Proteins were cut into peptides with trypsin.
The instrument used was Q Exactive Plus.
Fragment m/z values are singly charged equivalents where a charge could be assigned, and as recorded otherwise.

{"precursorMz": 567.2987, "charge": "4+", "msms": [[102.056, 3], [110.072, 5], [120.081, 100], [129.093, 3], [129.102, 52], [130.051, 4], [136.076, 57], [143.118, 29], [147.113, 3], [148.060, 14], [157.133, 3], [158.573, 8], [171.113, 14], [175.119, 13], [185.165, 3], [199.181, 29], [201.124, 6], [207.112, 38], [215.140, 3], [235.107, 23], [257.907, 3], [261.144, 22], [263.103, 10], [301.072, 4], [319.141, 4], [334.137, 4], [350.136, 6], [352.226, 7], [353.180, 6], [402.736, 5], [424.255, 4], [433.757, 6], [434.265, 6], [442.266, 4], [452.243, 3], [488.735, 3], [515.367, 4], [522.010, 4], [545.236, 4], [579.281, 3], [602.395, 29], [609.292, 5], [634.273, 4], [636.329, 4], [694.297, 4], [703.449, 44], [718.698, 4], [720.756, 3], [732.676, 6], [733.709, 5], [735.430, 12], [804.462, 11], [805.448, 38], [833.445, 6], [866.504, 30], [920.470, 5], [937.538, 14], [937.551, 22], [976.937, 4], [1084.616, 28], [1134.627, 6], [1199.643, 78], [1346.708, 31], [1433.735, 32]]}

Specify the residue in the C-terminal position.
R, that is, arginine.

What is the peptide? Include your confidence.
{"LLKEEGYSFDFAYTSVLKR": "secure, 99%"}

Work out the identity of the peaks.
102.06 [immonium E] | 120.08 [immonium F] | 136.08 [immonium Y] | 175.12 [y1] | 199.18 [a2] | 207.11 [internal-SF-CO] | 235.11 [internal-SF] | 263.10 [internal-FD] | 334.14 [internal-DFA] | 350.14 [internal-EGY] | 352.23 [y6^2] | 433.76 [y7^2] | 515.37 [y4] | 602.40 [y5] | 703.45 [y6] | 805.45 [a7] | 833.45 [b7] | 866.50 [y7] | 920.47 [b8] | 937.55 [y8] | 1084.62 [y9] | 1199.64 [y10] | 1346.71 [y11] | 1433.74 [y12]